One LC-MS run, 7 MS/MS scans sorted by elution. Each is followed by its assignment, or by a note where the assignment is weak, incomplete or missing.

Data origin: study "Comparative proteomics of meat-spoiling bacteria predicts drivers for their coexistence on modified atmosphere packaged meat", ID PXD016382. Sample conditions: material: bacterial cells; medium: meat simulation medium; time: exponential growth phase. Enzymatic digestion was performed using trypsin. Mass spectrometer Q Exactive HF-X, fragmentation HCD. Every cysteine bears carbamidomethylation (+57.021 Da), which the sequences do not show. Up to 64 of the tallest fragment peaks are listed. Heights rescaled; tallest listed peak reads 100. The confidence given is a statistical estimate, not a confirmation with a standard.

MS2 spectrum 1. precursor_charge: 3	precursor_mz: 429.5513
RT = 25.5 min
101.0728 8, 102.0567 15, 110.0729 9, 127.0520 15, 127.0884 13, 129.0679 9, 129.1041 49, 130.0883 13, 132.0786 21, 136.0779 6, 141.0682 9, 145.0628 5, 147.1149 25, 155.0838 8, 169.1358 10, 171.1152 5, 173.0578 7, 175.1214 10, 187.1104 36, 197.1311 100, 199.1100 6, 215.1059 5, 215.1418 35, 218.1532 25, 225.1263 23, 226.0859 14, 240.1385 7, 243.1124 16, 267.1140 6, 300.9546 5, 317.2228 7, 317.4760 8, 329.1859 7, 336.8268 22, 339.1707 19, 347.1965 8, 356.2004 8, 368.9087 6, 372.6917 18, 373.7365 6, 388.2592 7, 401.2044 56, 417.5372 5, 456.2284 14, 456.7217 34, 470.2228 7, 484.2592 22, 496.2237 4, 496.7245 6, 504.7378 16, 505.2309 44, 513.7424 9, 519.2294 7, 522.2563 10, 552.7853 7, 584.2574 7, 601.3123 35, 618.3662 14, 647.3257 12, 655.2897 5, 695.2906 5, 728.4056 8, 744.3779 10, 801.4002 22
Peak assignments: 147.1149 is y1, 218.1532 is y2, 347.1965 is y3, 484.2592 is y4, 647.3257 is y5, 744.3779 is y6, 372.6917 is y6++, 801.4002 is y7, 401.2044 is y7++, 522.2563 is y9++, 470.2228 is b8++, 129.1041 is y1-H2O, 130.0883 is y1-NH3, 456.2284 is y8-H2O++, 456.7217 is y8-NH3++, 513.7424 is y9-NH3++, 225.1263 is b2-H2O, 339.1707 is b3-H2O, 102.0567 is a1, 215.1418 is a2, 329.1859 is a3, 127.0884 is internal GP-CO, 155.0838 is internal GP, 243.1124 is internal NQ, 267.1140 is internal HE, 356.2004 is internal LNQ, 101.0728 is imm(Q), 110.0729 is imm(H), 136.0779 is imm(Y)
Proposed peptides: {"ELNQGPYHEAK with an M+1 precursor": "almost certain"}
PTMs: none
Molecular formula: C56H84N16O19
Order not shown by the fragments: E1-L2, N3-Q4

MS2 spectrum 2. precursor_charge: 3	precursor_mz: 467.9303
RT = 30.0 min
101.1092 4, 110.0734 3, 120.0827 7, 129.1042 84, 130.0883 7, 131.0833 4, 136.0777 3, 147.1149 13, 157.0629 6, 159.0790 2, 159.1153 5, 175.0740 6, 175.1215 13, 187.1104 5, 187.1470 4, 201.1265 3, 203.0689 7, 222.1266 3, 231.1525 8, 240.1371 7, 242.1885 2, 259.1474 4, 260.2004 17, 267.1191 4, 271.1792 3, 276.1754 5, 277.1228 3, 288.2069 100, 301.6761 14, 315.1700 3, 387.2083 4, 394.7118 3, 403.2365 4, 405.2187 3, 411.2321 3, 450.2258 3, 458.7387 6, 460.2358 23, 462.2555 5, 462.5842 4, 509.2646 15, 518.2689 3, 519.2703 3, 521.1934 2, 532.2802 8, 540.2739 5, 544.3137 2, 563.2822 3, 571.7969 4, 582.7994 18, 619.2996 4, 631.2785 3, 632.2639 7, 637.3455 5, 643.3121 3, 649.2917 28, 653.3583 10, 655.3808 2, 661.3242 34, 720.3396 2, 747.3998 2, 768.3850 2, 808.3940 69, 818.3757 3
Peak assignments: 147.1149 is y1, 260.2004 is y2, 619.2996 is y5, 747.3998 is y6, 544.3137 is y9++, 637.3455 is y11++, 315.1700 is b3, 655.3808 is b6, 571.7969 is b10++, 129.1042 is y1-H2O, 130.0883 is y1-NH3, 242.1885 is y2-H2O, 563.2822 is b10-NH3++, 101.1092 is a1, 462.2555 is parent-NH3+++
Proposed peptides: {"KAN[+0.9840]VQIKDEDLK": "more likely than not"}

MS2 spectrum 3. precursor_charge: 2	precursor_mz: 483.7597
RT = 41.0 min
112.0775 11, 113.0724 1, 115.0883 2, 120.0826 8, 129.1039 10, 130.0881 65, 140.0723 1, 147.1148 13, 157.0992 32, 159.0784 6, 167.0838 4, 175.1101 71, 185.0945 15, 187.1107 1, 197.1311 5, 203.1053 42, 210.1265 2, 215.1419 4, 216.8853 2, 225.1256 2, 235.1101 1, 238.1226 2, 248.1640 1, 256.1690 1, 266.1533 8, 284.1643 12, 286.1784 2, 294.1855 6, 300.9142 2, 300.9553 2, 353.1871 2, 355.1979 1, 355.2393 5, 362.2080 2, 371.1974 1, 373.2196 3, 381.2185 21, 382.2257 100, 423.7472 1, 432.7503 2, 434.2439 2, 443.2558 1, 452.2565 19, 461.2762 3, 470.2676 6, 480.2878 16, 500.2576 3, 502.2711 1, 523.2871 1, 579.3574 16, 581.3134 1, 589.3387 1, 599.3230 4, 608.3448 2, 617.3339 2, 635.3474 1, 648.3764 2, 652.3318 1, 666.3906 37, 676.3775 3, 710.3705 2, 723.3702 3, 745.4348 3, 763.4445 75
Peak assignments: 147.1148 is y1, 248.1640 is y2, 362.2080 is y3, 461.2762 is y4, 608.3448 is y5, 723.3702 is y6, 129.1039 is y1-H2O, 130.0881 is y1-NH3, 353.1871 is y6-H2O++, 225.1256 is b2-H2O, 215.1419 is a2, 120.0826 is imm(F)
Proposed peptides: {"EIDFVNTK with an M+1 precursor": "almost certain"}
PTMs: none
Molecular formula: C43H68N10O15
Order not shown by the fragments: E1-I2

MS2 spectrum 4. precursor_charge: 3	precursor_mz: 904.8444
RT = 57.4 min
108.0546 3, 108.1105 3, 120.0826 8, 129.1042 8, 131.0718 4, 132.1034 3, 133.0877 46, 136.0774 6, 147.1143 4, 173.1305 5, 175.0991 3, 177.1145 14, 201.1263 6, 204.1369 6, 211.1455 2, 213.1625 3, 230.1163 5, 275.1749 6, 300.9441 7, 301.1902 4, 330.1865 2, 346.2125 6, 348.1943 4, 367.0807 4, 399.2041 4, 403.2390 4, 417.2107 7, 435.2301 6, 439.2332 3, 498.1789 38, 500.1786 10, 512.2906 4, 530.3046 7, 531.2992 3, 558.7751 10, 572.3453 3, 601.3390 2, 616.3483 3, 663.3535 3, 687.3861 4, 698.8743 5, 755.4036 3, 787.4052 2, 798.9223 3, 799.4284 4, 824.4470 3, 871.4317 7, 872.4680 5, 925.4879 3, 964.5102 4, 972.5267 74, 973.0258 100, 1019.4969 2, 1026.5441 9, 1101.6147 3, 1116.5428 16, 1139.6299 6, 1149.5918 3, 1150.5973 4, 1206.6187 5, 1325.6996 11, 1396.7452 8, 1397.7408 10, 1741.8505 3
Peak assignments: no assignments
Proposed peptides: no peptide assigned

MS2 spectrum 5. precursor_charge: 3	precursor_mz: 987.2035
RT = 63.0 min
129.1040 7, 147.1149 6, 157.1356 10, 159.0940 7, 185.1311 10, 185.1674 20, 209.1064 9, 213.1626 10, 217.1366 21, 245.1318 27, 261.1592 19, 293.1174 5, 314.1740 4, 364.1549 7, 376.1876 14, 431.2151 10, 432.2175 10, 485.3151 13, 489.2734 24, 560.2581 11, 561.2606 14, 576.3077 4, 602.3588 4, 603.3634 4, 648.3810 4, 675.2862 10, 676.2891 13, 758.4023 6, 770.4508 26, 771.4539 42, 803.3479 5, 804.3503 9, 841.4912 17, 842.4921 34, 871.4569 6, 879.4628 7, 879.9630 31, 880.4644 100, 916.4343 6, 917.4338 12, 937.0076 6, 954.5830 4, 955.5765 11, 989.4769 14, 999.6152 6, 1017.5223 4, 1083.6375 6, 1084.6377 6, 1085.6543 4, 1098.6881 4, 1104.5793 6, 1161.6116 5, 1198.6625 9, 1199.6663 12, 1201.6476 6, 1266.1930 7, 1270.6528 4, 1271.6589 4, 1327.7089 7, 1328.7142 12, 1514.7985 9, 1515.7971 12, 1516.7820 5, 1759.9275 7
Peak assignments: 147.1149 is y1, 485.3151 is y4, 648.3810 is y5, 1104.5793 is y19++, 1266.1930 is y22++, 185.1311 is b2, 314.1740 is b3, 129.1040 is y1-H2O, 157.1356 is a2
Proposed peptides: {"ALENPLIEVTVERDFAEEAALYPIQK with an M+1 precursor": "highly likely"}
PTMs: none
Molecular formula: C134H212N32O43
Order not shown by the fragments: A1-L2, P5-I7, E8-L21, P23-Q25

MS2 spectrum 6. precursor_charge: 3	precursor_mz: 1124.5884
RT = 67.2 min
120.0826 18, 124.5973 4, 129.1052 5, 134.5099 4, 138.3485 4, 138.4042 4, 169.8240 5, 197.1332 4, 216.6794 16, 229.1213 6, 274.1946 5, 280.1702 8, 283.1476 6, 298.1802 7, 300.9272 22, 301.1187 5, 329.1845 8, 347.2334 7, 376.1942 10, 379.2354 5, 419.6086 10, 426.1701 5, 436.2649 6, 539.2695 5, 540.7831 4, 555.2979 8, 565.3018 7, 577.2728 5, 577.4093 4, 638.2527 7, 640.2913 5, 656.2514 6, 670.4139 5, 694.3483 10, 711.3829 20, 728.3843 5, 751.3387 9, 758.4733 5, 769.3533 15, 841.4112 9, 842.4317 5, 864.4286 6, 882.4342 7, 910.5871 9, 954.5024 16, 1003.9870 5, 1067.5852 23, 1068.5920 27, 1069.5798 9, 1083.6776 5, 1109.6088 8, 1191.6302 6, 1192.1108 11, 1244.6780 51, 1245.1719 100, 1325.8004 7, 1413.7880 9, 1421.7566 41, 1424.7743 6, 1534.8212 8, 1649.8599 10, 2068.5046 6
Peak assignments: 842.4317 is y7, 1109.6088 is y10, 555.2979 is y10++, 1421.7566 is y14, 711.3829 is y14++, 1534.8212 is y15, 1244.6780 is y23++, 229.1213 is b2, 376.1942 is b3, 640.2913 is b5, 769.3533 is b6, 882.4342 is b7, 751.3387 is b6-H2O, 864.4286 is b7-H2O, 280.1702 is internal TPV-H2O, 298.1802 is internal TPV, 329.1845 is internal SQL, 426.1701 is internal DFY, 436.2649 is internal LPPQ, 694.3483 is internal PPQIEE, 120.0826 is imm(F), 1245.1719 is y23++ isotope
Proposed peptides: {"IDFYTELPPQIEEFIIPGGTPVASQLHMAR with an M+2 precursor": "about even", "IDFYTELPPQ[+0.9840]IEEFIIPGGTPVASQLHMAR with an M+1 precursor": "about even"}
Either deamidation, or the instrument picked a heavier isotope.

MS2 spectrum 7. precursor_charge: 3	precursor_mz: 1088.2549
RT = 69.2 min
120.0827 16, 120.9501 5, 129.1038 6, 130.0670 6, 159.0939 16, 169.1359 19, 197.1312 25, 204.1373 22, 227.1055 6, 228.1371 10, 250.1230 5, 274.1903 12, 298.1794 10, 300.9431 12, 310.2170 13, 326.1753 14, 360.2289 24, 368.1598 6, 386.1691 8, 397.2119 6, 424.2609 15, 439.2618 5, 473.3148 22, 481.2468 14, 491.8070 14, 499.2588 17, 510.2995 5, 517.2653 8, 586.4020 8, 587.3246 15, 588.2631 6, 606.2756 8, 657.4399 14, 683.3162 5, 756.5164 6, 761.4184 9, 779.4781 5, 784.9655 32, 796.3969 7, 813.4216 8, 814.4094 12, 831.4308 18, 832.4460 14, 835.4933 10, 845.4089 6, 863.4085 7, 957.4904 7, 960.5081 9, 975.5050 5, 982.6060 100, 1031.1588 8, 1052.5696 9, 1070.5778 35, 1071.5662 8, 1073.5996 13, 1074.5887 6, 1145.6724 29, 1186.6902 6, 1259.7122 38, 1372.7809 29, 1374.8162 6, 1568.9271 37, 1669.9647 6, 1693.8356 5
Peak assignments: 204.1373 is y2, 360.2289 is y4, 473.3148 is y5, 586.4020 is y6, 657.4399 is y7, 756.5164 is y8, 982.6060 is y10, 491.8070 is y10++, 1145.6724 is y11, 1259.7122 is y12, 1568.9271 is y15, 784.9655 is y15++, 1669.9647 is y16, 835.4933 is y16++, 517.2653 is b6, 831.4308 is b9, 1693.8356 is b18, 129.1038 is y1-H2O, 386.1691 is b5-H2O, 499.2588 is b6-H2O, 813.4216 is b9-H2O, 814.4094 is b9-NH3, 169.1359 is internal PV-CO, 197.1312 is internal PV, 227.1055 is internal PE, 228.1371 is internal NI, 298.1794 is internal TPV, 310.2170 is internal PVI, 326.1753 is internal PEV, 397.2119 is internal PEVA, 424.2609 is internal PVIN, 510.2995 is internal PEVAI, 587.3246 is internal PVINY, 120.0827 is imm(F), 159.0939 is imm(W)
Proposed peptides: {"GGSTTISNIGSIGGGWFTPVINYPEVAILGVGK with an M+1 precursor": "highly likely"}
PTMs: none
Molecular formula: C149H233N37O45
Order not shown by the fragments: G1-I6, S7-I9, G10-F17, P19-I21, P24-E25, G30-V31, G32-K33